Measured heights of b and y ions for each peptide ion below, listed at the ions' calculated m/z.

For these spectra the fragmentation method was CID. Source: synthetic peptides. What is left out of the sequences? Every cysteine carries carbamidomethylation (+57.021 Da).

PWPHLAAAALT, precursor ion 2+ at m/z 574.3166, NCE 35
[1028.568, 7] b10
[915.484, 31] b9
[864.494, 14] y9
[844.446, 11] b8
[773.409, 11] b7
[767.441, 2] y8
[702.372, 22] b6
[631.335, 8] b5
[630.382, 3] y7
[525.790, 6] y10++
[518.251, 10] b4
[517.298, 9] y6
[514.787, 67] b10++
[458.245, 100] b9++
[446.261, 11] y5
[432.751, 2] y9++
[422.727, 26] b8++
[387.208, 6] b7++
[375.224, 3] y4
[351.690, 2] b6++
[316.171, 1] b5++
[304.187, 1] y3
[284.139, 11] b2
[233.150, 6] y2

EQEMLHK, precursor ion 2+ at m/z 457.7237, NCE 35
[785.397, 16] y6
[768.334, 63] b6
[657.339, 100] y5
[631.276, 16] b5
[528.296, 100] y4
[518.192, 89] b4
[397.256, 68] y3
[393.202, 74] y6++
[387.151, 21] b3
[384.671, 26] b6++
[329.173, 26] y5++
[284.172, 58] y2
[264.652, 11] y4++
[258.108, 63] b2
[147.113, 68] y1

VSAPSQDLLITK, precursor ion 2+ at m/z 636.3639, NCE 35
[1172.652, 2] y11
[1125.615, 2] b11
[1085.620, 11] y10
[1024.567, 4] b10
[1014.583, 57] y9
[917.530, 6] y8
[911.483, 3] b9
[830.498, 2] y7
[798.399, 1] b8
[702.440, 3] y6
[685.315, 1] b7
[587.413, 10] y5
[570.288, 1] b6
[543.314, 91] y10++
[507.795, 100] y9++
[474.329, 3] y4
[459.269, 1] y8++
[361.245, 5] y3
[258.145, 2] b3
[248.160, 4] y2

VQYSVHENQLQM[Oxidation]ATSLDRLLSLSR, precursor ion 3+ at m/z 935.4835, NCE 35
[1315.666, 4] b23++
[1289.158, 58] y22++
[1207.626, 33] y21++
[1198.585, 7] b10
[1172.092, 4] b20++
[1164.110, 18] y20++
[1159.679, 2] y10
[1115.550, 44] b19++
[1114.576, 100] y19++
[1085.501, 4] b9
[1046.047, 40] y18++
[981.525, 29] y17++
[957.442, 4] b8
[924.504, 11] y16++
[923.444, 13] b16++
[860.475, 38] y15++
[844.536, 9] y7
[843.400, 11] b7
[803.933, 4] y14++
[739.903, 2] y13++
[737.343, 4] b12++
[714.357, 9] b6
[688.435, 2] y6
[666.386, 2] y12++
[630.867, 4] y11++
[478.230, 2] b4
[462.267, 2] y4
[422.772, 20] y7++
[391.198, 2] b3

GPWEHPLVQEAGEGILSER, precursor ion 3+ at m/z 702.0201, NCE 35
[1244.606, 6] b11
[1188.585, 2] y11
[1173.569, 9] b10
[1060.527, 9] y10
[1044.526, 9] b9
[975.489, 6] y17++
[965.471, 16] b18++
[931.484, 31] y9
[916.468, 26] b8
[900.949, 35] b17++
[882.450, 4] y16++
[860.447, 73] y8
[857.433, 86] b16++
[817.399, 16] b7
[803.426, 18] y7
[800.891, 99] b15++
[749.399, 9] y14++
[744.349, 21] b14++
[715.839, 41] b13++
[674.383, 100] y6
[651.317, 33] b12++
[644.331, 16] y12++
[622.807, 83] b11++
[617.362, 29] y5
[607.262, 22] b5
[594.796, 9] y11++
[587.288, 37] b10++
[530.767, 9] y10++
[522.767, 16] b9++
[504.278, 77] y4
[470.203, 10] b4
[466.246, 4] y9++
[458.737, 5] b8++
[430.727, 7] y8++
[409.203, 2] b7++
[391.194, 50] y3
[352.661, 2] b6++
[341.161, 2] b3
[304.162, 16] y2

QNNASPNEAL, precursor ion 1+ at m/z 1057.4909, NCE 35
[929.432, 2] y9
[926.396, 22] b9
[855.359, 11] b8
[815.389, 11] y8
[726.317, 3] b7
[701.346, 6] y7
[630.309, 38] y6
[612.274, 3] b6
[543.277, 100] y5
[515.221, 11] b5
[446.225, 1] y4
[428.189, 7] b4

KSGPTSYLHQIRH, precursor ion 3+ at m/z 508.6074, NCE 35
[971.495, 1] b9
[834.436, 4] b8
[803.464, 1] y6
[721.352, 3] b7
[698.360, 100] y12++
[690.379, 9] y5
[684.873, 17] b12++
[654.844, 15] y11++
[626.333, 6] y10++
[606.822, 1] b11++
[577.807, 2] y9++
[553.320, 13] y4
[550.280, 6] b10++
[527.283, 1] y8++
[486.251, 9] b9++
[425.262, 7] y3
[402.235, 1] y6++
[345.693, 8] y5++
[312.178, 3] y2
[277.164, 2] y4++
[156.077, 2] y1

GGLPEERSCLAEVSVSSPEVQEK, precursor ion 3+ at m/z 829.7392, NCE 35
[1398.668, 4] b13
[1299.600, 7] b12
[1215.594, 4] y22++
[1188.611, 11] y11
[1187.084, 2] y21++
[1170.557, 13] b11
[1130.542, 2] y20++
[1106.531, 20] b21++
[1099.520, 7] b10
[1089.542, 26] y10
[1042.502, 24] b20++
[1017.494, 4] y18++
[1002.510, 22] y9
[992.968, 7] b19++
[986.436, 7] b9
[952.973, 2] y17++
[928.446, 4] b18++
[903.442, 96] y8
[879.920, 33] b17++
[816.410, 61] y7
[792.888, 100] b15++
[751.391, 7] y14++
[743.354, 35] b14++
[739.373, 9] b7
[729.378, 76] y6
[699.838, 41] b13++
[694.849, 9] y13++
[659.330, 22] y12++
[650.304, 22] b12++
[632.325, 7] y5
[594.809, 15] y11++
[585.782, 7] b11++
[583.272, 7] b6
[550.264, 4] b10++
[503.282, 7] y4
[501.759, 4] y9++
[493.722, 2] b9++
[454.230, 2] b5
[452.225, 4] y8++
[404.214, 7] y3
[370.190, 2] b7++
[365.193, 2] y6++
[276.155, 2] y2

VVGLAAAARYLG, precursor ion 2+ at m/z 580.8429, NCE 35
[972.562, 37] b10
[962.542, 6] y10
[809.499, 12] b9
[792.436, 12] y8
[721.399, 12] y7
[653.398, 5] b8
[650.362, 10] y6
[543.327, 100] b11++
[531.309, 2] y11++
[511.324, 6] b6
[508.288, 11] y4
[486.785, 35] b10++
[481.775, 1] y10++
[440.287, 6] b5
[405.253, 6] b9++
[396.722, 1] y8++
[369.250, 4] b4
[361.203, 2] y7++
[352.187, 4] y3
[256.166, 2] b3
[199.144, 1] b2
[189.123, 2] y2

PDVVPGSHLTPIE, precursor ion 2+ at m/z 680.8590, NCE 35
[1213.658, 3] b12
[1148.631, 3] y11
[1100.573, 2] b11
[1049.563, 8] y10
[1003.521, 47] b10
[950.494, 100] y9
[902.473, 9] b9
[853.441, 11] y8
[796.420, 3] y7
[789.389, 6] b8
[709.388, 8] y6
[652.330, 11] b7
[632.333, 11] y12++
[607.332, 18] b12++
[574.819, 2] y11++
[572.329, 3] y5
[565.298, 3] b6
[550.790, 6] b11++
[525.285, 3] y10++
[508.277, 4] b5
[502.264, 3] b10++
[475.751, 2] y9++
[459.245, 6] y4
[411.224, 25] b4
[358.197, 19] y3
[312.155, 25] b3
[261.145, 9] y2
[213.087, 8] b2

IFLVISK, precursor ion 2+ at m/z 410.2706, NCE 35
[706.450, 16] y6
[559.381, 100] y5
[473.312, 2] b4
[446.297, 11] y4
[374.244, 6] b3
[347.229, 4] y3
[261.160, 36] b2
[234.145, 8] y2

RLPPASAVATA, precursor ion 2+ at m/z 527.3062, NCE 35
[863.510, 15] b9
[792.473, 9] b8
[784.420, 3] y9
[693.404, 2] b7
[482.782, 100] b10++
[432.245, 25] y5
[396.740, 8] b8++
[270.192, 3] b2
[262.140, 3] y3
[191.103, 6] y2